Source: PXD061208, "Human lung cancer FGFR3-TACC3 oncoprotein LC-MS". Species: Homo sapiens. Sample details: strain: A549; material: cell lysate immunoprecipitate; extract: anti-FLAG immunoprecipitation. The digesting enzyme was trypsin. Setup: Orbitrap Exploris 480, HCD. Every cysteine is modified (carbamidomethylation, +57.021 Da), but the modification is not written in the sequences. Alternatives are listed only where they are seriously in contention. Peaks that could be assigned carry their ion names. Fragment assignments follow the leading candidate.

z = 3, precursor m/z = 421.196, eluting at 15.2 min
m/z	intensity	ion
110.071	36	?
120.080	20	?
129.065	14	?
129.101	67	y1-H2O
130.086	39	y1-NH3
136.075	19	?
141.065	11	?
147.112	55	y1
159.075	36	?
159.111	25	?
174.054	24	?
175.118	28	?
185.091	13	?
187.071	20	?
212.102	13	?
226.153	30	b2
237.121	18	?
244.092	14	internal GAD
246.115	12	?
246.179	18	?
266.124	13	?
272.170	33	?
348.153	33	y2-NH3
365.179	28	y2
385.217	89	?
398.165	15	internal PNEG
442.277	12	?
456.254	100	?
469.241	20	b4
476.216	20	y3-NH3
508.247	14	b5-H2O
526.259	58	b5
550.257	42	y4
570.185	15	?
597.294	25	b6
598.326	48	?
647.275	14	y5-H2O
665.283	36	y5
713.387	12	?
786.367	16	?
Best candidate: KPNEGADGQW[Dioxidation]K, probability 0.90
Mods: dioxidation on W10
Chemical formula: C53H80N16O20
Backbone bonds with an ion: 7 of 10
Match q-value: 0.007
Source protein: SERPINE1 mRNA-binding protein 1 (SERBP1, Q8NC51)
Location: 310-320
Measured neutral mass: 1260.566 Da
Residues whose order the peaks leave open: K1-P2, N3-E4, G8-Q9